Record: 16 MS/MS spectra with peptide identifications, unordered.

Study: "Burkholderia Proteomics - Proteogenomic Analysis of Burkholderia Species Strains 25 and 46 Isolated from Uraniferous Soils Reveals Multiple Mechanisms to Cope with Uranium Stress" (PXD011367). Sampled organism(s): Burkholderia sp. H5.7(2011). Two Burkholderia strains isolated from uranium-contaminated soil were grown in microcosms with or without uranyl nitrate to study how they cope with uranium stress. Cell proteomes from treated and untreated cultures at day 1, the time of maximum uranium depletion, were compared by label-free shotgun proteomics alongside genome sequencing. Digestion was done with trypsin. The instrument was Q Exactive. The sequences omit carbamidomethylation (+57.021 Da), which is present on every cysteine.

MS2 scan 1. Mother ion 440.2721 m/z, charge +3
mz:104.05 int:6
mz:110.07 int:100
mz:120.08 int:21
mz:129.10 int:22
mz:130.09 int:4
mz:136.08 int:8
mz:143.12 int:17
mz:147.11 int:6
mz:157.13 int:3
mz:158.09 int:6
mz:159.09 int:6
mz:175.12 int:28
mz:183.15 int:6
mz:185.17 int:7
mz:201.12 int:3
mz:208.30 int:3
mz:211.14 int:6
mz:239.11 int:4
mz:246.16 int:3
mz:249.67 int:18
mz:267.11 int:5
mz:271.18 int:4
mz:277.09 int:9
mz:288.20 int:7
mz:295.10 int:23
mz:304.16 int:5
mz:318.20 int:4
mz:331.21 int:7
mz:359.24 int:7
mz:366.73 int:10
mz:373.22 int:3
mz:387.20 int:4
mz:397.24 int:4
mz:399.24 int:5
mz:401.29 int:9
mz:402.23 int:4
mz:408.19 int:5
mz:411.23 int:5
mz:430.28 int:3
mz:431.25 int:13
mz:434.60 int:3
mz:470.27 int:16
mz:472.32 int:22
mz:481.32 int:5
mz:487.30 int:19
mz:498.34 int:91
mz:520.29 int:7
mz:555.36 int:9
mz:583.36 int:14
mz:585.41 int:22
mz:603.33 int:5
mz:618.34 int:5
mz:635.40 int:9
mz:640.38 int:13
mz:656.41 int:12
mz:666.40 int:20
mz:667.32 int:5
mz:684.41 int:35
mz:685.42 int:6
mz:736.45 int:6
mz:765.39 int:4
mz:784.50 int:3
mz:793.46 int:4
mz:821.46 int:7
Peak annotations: 110.07: imm. H, 158.09: y1-NH3, 175.12: y1, 183.15: int PL-CO, 211.14: int PL, 239.11: int TH, 249.67: y4 2+, 271.18: y2-NH3, 288.20: y2, 318.20: y5 2+, 399.24: b3, 401.29: y3, 402.23: b7-H2O 2+, 411.23: b7 2+, 434.60: precursor-NH3 3+, 470.27: b4, 481.32: y4-NH3, 498.34: y4, 555.36: a5, 583.36: b5, 635.40: y5, 656.41: a6, 666.40: b6-H2O, 684.41: b6, 736.45: y6, 821.46: b7
What it could be: {"RLEAITHPLIR": "confident, 99%"}
Share of listed intensity explained: 57%; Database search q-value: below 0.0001

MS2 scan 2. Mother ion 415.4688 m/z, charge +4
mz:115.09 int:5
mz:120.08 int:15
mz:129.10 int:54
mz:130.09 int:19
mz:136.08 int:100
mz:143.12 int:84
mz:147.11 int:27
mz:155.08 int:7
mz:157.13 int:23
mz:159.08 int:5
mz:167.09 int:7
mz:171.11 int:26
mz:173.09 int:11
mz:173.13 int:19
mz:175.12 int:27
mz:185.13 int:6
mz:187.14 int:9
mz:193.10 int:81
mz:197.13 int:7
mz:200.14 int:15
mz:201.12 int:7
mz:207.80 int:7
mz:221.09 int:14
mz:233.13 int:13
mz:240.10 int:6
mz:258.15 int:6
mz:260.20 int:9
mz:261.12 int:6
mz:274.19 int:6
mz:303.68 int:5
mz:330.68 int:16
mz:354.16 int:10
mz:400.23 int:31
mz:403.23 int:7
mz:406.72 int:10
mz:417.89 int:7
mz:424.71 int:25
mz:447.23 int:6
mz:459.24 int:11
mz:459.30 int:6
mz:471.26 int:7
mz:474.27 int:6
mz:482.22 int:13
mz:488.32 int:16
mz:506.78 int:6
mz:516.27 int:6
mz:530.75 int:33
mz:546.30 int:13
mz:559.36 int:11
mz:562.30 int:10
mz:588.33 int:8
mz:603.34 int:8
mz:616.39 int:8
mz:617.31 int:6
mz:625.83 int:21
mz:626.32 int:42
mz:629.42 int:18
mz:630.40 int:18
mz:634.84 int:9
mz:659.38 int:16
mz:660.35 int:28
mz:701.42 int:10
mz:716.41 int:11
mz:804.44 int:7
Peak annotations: 129.10: y1-H2O, 130.09: y1-NH3, 136.08: imm. Y, 147.11: y1, 193.10: a2, 221.09: b2, 260.20: y2, 471.26: y8 2+, 506.78: y9 2+, 625.83: y11-H2O 2+, 626.32: y11-NH3 2+, 634.84: y11 2+, 804.44: y7
What it could be: {"GYAVQQAHDKETALK": "confident, 99%"}
Share of listed intensity explained: 36%; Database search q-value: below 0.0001

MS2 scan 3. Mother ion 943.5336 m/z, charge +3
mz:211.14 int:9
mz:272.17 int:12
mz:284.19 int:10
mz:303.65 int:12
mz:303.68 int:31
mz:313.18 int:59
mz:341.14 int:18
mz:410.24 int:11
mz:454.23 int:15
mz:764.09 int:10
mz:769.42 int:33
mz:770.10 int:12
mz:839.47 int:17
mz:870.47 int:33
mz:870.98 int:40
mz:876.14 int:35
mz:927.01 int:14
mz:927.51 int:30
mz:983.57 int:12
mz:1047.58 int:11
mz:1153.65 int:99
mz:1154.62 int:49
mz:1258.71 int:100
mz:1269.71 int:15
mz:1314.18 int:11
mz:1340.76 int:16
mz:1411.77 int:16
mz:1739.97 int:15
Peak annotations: 211.14: int PL, 313.18: b3, 341.14: int PDQ, 410.24: b4, 454.23: int LPDQ, 839.47: y24 3+, 927.01: y18 2+, 927.51: y18 2+ iso1, 983.57: y19 2+, 1047.58: y20 2+, 1153.65: y22 2+, 1154.62: b22-H2O 2+, 1258.71: y24 2+, 1269.71: y12, 1340.76: y13, 1411.77: y14, 1739.97: y17
What it could be: {"AIQPLPDQLISQIAAGEVVERPASVVK": "fairly confident, 90%"}
Share of listed intensity explained: 68%; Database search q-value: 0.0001

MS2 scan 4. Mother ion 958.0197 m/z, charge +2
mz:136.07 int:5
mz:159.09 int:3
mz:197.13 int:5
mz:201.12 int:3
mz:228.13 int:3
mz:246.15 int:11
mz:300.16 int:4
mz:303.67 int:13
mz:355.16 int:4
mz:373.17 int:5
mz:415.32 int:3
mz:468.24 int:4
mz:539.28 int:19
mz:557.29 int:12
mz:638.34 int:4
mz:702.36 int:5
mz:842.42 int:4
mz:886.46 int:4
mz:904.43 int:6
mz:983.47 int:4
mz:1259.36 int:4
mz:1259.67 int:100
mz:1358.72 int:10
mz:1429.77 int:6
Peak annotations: 136.07: imm. Y, 197.13: int VP, 201.12: int VT, 228.13: int LN, 246.15: y2, 355.16: b4-H2O, 373.17: b4, 468.24: b5-H2O, 539.28: b6-H2O, 557.29: b6, 638.34: b7-H2O, 702.36: y6, 886.46: y8, 1259.67: y11, 1429.77: y13
What it could be: {"DGVTLAVPLYALNQVDAR": "fairly confident, 90%"}
Share of listed intensity explained: 79%; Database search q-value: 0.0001

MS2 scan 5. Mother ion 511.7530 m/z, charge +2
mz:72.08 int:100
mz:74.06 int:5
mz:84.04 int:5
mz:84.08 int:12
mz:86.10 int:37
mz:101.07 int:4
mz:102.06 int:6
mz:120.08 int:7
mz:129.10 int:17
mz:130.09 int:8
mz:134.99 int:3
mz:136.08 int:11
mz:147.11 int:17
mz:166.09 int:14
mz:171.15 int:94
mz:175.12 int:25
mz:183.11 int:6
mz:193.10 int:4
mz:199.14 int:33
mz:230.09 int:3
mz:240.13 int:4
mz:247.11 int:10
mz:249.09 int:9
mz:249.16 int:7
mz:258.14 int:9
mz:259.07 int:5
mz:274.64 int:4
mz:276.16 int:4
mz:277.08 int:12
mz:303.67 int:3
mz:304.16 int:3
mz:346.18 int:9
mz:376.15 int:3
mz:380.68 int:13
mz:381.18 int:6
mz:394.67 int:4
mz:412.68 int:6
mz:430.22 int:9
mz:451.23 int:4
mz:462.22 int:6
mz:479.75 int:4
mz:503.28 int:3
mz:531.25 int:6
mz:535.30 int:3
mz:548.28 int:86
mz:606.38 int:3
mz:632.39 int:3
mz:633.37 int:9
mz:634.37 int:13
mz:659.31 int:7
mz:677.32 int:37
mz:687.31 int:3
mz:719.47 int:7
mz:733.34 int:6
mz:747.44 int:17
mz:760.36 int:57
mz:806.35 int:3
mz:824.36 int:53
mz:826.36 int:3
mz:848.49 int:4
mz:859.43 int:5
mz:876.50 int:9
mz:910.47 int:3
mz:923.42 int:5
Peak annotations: 72.08: imm. V, 84.04: imm. E-H2O, 102.06: imm. E, 120.08: imm. F, 171.15: a2, 175.12: y1, 199.14: b2, 247.11: int VM[Oxidation], 249.09: int M[Oxidation]E-CO, 259.07: int M[Oxidation]E-H2O, 274.64: y4 2+, 277.08: int M[Oxidation]E, 304.16: y2, 346.18: b3, 376.15: int VM[Oxidation]E, 380.68: y6-CH4SO 2+, 412.68: y6 2+, 430.22: y7-CH4SO 2+, 451.23: y3, 462.22: y7 2+, 479.75: precursor-CH4SO 2+, 531.25: y4-NH3, 548.28: y4, 659.31: y5-H2O, 677.32: y5, 760.36: y6-CH4SO, 806.35: y6-H2O, 824.36: y6, 859.43: y7-CH4SO, 923.42: y7
What it could be: {"VVM[Oxidation]EPFER": "confident, 99%"}
Share of listed intensity explained: 70%; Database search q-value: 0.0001

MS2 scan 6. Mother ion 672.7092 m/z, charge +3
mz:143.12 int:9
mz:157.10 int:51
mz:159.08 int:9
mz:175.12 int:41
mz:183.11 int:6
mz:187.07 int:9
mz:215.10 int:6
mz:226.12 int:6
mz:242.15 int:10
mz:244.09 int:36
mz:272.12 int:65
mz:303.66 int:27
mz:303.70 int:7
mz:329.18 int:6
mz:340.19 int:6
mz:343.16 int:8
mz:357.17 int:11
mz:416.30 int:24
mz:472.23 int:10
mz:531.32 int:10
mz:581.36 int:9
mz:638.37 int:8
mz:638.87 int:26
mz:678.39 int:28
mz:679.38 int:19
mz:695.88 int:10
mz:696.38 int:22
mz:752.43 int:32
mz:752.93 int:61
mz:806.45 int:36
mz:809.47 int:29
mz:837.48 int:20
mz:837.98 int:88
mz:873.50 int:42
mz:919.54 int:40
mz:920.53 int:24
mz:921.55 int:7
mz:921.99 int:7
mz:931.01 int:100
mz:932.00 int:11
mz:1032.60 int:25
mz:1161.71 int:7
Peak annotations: 157.10: b2, 159.08: int DA-CO, 175.12: y1, 187.07: int DA, 215.10: int VD, 242.15: int LQ, 244.09: int DAG, 272.12: b3, 343.16: b4, 357.17: int DAGL, 416.30: y3, 472.23: int LDDK, 531.32: y4, 638.37: y10 2+, 678.39: y5, 695.88: y11 2+, 752.43: y12 2+, 806.45: y6, 837.48: y14 2+, 919.54: y7, 921.99: y16-NH3 2+, 1032.60: y8
What it could be: {"GVDAGLLDDKLLQFDLKR": "confident, 99%"}
Share of listed intensity explained: 49%; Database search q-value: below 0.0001

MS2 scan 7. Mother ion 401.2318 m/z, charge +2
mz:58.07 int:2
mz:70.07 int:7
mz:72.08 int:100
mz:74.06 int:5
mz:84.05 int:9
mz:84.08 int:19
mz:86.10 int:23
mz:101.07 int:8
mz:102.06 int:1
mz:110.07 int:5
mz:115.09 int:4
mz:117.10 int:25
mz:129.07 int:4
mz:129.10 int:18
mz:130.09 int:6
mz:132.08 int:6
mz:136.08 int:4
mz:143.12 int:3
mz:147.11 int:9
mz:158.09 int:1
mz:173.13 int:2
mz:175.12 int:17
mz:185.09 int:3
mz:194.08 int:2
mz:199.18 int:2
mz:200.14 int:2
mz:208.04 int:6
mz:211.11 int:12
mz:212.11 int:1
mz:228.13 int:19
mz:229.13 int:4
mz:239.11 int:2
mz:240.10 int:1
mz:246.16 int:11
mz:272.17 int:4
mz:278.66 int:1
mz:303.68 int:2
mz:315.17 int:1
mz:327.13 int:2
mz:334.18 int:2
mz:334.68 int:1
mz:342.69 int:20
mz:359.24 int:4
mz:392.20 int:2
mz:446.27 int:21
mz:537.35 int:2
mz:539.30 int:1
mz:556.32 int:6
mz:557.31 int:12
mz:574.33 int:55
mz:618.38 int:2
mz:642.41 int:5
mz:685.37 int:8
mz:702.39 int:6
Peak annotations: 72.08: imm. V, 84.05: imm. Q-NH3, 86.10: imm. L/I, 101.07: imm. Q, 158.09: y1-NH3, 175.12: y1, 200.14: a2, 211.11: b2-NH3, 228.13: b2, 229.13: y2-NH3, 246.16: y2, 278.66: y5-H2O 2+, 342.69: y6-H2O 2+, 359.24: y3, 446.27: y4, 556.32: y5-H2O, 557.31: y5-NH3, 574.33: y5, 685.37: y6-NH3, 702.39: y6
What it could be: {"VQQSLAR": "confident, 99%"}
Share of listed intensity explained: 68%; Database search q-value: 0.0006

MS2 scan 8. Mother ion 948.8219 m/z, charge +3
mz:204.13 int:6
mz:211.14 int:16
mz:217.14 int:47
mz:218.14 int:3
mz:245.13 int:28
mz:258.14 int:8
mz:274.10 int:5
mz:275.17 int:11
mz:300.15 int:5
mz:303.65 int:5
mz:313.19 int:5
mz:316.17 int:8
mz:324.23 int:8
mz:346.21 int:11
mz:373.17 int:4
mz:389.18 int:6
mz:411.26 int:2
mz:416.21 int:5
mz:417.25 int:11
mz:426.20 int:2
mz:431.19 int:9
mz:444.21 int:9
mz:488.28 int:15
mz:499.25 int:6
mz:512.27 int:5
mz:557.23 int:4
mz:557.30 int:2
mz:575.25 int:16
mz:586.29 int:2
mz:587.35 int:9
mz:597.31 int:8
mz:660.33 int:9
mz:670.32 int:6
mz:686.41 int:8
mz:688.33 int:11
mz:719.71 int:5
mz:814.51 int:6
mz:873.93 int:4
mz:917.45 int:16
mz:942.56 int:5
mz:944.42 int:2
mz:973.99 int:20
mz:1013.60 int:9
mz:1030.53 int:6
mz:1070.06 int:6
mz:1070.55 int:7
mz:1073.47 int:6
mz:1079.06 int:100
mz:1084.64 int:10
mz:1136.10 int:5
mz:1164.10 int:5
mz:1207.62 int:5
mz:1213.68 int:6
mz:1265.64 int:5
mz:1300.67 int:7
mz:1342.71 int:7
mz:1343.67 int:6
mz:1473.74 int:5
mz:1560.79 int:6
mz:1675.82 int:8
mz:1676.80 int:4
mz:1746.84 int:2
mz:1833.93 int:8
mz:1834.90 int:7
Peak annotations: 204.13: y2, 211.14: int LP, 217.14: a2, 245.13: b2, 258.14: y3-NH3, 274.10: int ADS, 275.17: y3, 300.15: int LAD, 316.17: b3, 324.23: int LPI, 346.21: y4, 411.26: int PIIS, 417.25: y5, 431.19: b4, 488.28: y6, 575.25: b6, 587.35: y7, 660.33: a7, 670.32: b7-H2O, 686.41: y8, 688.33: b7, 814.51: y9, 873.93: y18 2+, 917.45: y19 2+, 942.56: y10, 973.99: y20 2+, 1013.60: y11, 1030.53: y21 2+, 1070.06: y22-H2O 2+, 1070.55: y22-NH3 2+, 1079.06: y22 2+, 1084.64: y12, 1164.10: y24 2+, 1207.62: y25 2+, 1213.68: y13, 1300.67: y27 2+, 1342.71: y14, 1560.79: y16, 1675.82: y17, 1746.84: y18, 1833.93: y19
What it could be: {"MLADSGLPIISADSMEEAAQKVVAAAAGK": "confident, 99%"}
Share of listed intensity explained: 82%; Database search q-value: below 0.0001

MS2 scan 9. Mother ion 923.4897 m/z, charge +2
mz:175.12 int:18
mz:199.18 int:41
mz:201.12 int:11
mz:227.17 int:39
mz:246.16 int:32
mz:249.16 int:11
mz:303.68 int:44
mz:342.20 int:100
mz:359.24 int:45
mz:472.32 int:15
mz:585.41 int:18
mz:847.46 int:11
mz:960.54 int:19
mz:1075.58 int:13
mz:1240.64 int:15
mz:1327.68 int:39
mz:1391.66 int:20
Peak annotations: 175.12: y1, 199.18: a2, 201.12: int LS, 227.17: b2, 246.16: y2, 342.20: b3, 359.24: y3, 472.32: y4, 585.41: y5, 847.46: y7, 960.54: y8, 1075.58: y9, 1327.68: y12-CH4SO, 1391.66: y12
What it could be: {"LLDLSDNDLM[Oxidation]DLLLAR": "confident, 99%"}
Share of listed intensity explained: 86%; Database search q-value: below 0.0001

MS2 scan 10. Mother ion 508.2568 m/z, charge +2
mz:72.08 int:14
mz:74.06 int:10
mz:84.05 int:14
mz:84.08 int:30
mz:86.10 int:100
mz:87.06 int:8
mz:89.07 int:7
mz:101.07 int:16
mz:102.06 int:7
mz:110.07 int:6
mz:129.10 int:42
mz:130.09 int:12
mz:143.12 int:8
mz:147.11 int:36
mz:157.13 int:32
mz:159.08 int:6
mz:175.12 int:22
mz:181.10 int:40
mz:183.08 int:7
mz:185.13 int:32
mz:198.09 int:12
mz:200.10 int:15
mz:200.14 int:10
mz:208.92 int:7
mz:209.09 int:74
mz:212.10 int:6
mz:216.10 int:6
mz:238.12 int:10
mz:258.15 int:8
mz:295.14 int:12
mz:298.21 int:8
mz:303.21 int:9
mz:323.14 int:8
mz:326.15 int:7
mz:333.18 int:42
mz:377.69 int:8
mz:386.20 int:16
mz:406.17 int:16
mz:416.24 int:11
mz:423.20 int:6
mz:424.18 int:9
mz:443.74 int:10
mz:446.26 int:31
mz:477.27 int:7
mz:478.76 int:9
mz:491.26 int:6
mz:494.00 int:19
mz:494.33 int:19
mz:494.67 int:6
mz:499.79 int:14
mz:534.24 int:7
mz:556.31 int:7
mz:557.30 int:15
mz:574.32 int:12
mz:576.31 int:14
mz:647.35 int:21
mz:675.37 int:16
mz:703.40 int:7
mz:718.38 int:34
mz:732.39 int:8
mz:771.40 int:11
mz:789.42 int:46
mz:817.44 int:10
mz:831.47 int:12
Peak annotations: 74.06: imm. T, 84.05: imm. E-H2O, 84.08: imm. K-NH3, 86.10: imm. L/I, 101.07: imm. Q, 102.06: a1, 129.10: y1-H2O, 130.09: y1-NH3, 147.11: y1, 159.08: int GT, 198.09: int GGT-H2O, 209.09: b2-H2O, 212.10: int PGG, 216.10: int GGT, 258.15: y2-H2O, 323.14: b4-H2O, 333.18: y3, 386.20: y8-H2O 2+, 424.18: b5-H2O, 443.74: y9 2+, 446.26: y4, 556.31: y5-H2O, 557.30: y5-NH3, 574.32: y5, 675.37: y6, 732.39: y7, 771.40: y8-H2O, 789.42: y8
What it could be: {"EPGGTQLGEK": "confident, 99%"}
Share of listed intensity explained: 56%; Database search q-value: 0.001
Probable co-eluting peptide: ALIAASEGRK (2+, m/z 508.30): 185.13: b2, 298.21: b3, 576.31: y5, 647.35: y6, 718.38: y7, 831.47: y8

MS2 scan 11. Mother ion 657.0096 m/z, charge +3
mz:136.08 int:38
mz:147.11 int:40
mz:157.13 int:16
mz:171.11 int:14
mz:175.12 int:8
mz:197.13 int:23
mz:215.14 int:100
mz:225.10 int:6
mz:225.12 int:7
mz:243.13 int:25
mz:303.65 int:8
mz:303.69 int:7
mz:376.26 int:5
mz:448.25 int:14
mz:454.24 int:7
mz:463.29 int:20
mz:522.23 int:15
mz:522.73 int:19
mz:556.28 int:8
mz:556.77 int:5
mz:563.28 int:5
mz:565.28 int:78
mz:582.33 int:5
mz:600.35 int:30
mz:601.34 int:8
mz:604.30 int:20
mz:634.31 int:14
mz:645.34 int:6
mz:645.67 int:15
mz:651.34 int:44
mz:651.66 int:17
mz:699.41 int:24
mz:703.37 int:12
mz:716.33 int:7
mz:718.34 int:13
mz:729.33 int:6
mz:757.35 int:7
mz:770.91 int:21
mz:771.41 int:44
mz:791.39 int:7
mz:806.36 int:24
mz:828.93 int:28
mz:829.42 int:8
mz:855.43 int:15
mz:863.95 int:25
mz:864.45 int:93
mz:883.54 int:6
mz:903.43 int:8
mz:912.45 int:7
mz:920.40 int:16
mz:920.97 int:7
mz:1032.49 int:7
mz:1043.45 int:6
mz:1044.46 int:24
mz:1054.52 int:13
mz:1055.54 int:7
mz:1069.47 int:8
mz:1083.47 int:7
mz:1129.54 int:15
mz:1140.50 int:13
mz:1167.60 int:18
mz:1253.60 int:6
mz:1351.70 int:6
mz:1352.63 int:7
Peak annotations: 147.11: y1, 215.14: a2, 225.12: b2-H2O, 243.13: b2, 376.26: y3, 454.24: int HSTK, 463.29: y4, 582.33: y5-H2O, 600.35: y5, 651.34: precursor-NH3 3+, 699.41: y6, 770.91: y14 2+, 855.43: y16-NH3 2+, 863.95: y16 2+, 883.54: y8, 903.43: b17-NH3 2+, 1069.47: b10-NH3, 1140.50: b11-NH3, 1352.63: b13-NH3
What it could be: {"ELADSRNQGDALVHSTKK": "fairly confident, 90%"}
Share of listed intensity explained: 36%; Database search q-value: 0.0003

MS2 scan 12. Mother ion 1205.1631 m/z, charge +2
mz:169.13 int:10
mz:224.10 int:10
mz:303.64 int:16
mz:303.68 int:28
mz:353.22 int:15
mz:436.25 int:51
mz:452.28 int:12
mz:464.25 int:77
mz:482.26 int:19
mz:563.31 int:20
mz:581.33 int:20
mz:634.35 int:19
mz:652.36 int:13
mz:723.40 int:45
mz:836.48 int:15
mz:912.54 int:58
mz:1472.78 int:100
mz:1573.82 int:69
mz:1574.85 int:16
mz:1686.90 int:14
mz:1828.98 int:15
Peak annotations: 353.22: int PVGV, 452.28: int PVGVV, 464.25: b5-H2O, 482.26: b5, 563.31: b6-H2O, 581.33: b6, 634.35: b7-H2O, 652.36: b7, 723.40: b8, 836.48: b9, 912.54: y8, 1472.78: y12, 1573.82: y13, 1686.90: y14, 1828.98: y16
What it could be: {"EPVGVVAAITPWNYPLNQVTLK": "fairly confident, 90%"}
Share of listed intensity explained: 80%; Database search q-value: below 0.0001

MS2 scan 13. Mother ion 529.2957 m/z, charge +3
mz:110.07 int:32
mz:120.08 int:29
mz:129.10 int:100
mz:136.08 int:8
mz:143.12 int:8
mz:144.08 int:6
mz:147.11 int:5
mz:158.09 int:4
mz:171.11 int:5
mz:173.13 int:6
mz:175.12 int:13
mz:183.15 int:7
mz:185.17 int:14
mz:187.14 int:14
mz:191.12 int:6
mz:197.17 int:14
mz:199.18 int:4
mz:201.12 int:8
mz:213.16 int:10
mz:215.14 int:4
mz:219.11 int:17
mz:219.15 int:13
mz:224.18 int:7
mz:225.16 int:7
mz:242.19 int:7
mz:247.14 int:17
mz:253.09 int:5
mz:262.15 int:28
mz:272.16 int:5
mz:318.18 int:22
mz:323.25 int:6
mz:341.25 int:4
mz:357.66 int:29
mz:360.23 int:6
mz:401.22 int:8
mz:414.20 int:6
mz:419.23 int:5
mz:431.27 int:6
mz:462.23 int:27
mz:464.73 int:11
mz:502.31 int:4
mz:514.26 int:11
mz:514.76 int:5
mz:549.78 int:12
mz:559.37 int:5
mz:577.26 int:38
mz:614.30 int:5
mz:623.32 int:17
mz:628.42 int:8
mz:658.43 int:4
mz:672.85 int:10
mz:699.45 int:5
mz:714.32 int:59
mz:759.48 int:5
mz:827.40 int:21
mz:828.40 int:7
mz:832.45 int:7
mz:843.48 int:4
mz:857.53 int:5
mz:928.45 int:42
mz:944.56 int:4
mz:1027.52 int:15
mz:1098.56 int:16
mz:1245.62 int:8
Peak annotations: 110.07: imm. H, 120.08: imm. F, 143.12: int AV-CO, 158.09: y1-NH3, 171.11: int AV, 175.12: y1, 185.17: int LV-CO, 187.14: int TI-CO, 191.12: int FA-CO, 213.16: int LV, 215.14: int TI, 219.11: int FA, 219.15: int VF-CO, 224.18: b2-H2O, 225.16: b2-NH3, 242.19: b2, 247.14: int VF, 253.09: int HD, 262.15: y2, 272.16: int AVT, 318.18: int VFA, 323.25: b3-H2O, 341.25: b3, 357.66: y6 2+, 360.23: int LVF, 414.20: y7 2+, 419.23: int FAVT, 431.27: int LVFA, 462.23: y4, 464.73: y8 2+, 549.78: y10 2+, 577.26: y5, 623.32: y11 2+, 658.43: b6, 672.85: y12 2+, 714.32: y6, 759.48: b7, 827.40: y7, 928.45: y8, 1027.52: y9, 1098.56: y10, 1245.62: y11
What it could be: {"KLVFAVTIHDAESR": "confident, 99%"}
Share of listed intensity explained: 72%; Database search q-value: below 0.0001
Probable co-eluting peptide: LSSAAGLALVR (2+, m/z 529.32): 201.12: b2, 628.42: y6, 699.45: y7, 857.53: y9, 944.56: y10

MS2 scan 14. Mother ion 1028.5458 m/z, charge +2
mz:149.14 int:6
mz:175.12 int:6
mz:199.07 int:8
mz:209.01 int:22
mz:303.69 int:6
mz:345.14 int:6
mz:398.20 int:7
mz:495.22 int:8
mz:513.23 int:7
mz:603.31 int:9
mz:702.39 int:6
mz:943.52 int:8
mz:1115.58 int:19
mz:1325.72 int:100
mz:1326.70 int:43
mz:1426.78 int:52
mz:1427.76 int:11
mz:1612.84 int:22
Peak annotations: 175.12: y1, 345.14: b4, 513.23: b6-H2O, 603.31: y5, 702.39: y6, 943.52: y8, 1115.58: y10, 1325.72: y12, 1426.78: y13, 1612.84: y15
What it could be: {"GASEVSVTPIGDQIVTQAQR": "fairly confident, 90%"}
Share of listed intensity explained: 68%; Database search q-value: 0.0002

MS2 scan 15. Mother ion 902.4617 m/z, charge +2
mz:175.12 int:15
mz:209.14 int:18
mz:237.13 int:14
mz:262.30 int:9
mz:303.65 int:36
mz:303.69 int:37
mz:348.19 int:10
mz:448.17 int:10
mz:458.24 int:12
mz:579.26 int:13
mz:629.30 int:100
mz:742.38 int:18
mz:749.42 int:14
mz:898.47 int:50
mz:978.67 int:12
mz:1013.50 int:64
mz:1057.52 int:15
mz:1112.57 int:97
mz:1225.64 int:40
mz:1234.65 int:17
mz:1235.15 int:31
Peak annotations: 175.12: y1, 348.19: int SFL, 448.17: b4-H2O, 579.26: b5, 629.30: y6, 742.38: y7, 898.47: y9, 1013.50: y10, 1112.57: y11, 1225.64: y12
What it could be: {"ACSFLIVDGVIPGNEGR": "fairly confident, 90%"}
Share of listed intensity explained: 66%; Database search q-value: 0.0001

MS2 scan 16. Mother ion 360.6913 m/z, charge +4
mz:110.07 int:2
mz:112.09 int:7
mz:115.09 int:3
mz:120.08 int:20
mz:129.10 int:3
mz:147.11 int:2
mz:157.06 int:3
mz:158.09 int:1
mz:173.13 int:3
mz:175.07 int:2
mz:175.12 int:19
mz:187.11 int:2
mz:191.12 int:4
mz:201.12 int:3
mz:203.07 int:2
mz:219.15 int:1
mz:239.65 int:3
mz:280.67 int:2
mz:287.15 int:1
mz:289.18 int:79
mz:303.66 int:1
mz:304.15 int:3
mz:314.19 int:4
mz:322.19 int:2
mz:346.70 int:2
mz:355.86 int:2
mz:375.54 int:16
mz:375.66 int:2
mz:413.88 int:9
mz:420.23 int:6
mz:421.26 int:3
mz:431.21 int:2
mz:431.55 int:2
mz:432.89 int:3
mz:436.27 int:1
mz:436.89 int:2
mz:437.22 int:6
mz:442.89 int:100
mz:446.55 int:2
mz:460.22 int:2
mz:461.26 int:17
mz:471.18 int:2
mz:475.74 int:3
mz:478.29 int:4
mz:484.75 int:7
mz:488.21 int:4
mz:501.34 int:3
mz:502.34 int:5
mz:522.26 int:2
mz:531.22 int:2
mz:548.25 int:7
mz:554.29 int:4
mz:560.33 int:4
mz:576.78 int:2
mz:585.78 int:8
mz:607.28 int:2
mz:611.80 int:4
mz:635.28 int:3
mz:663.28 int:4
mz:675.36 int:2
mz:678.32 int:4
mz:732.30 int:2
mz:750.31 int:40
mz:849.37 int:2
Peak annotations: 112.09: imm. R-NH3, 120.08: imm. F, 158.09: y1-NH3, 173.13: a2, 175.07: int SD-CO, 175.12: y1, 201.12: b2, 203.07: int SD, 239.65: y3 2+, 280.67: y4-NH3 2+, 289.18: y4 2+, 314.19: y2-NH3, 346.70: y5 2+, 375.54: y8 3+, 413.88: y9 3+, 420.23: y6 2+, 442.89: y10 3+, 461.26: y3-NH3, 475.74: y7-H2O 2+, 478.29: y3, 484.75: y7 2+, 488.21: int SDRE, 548.25: int DREF, 554.29: y8-NH3 2+, 560.33: y4-NH3, 611.80: y9-NH3 2+, 675.36: y5-NH3
What it could be: {"LSDREFDVFRR": "confident, 99%"}
Share of listed intensity explained: 71%; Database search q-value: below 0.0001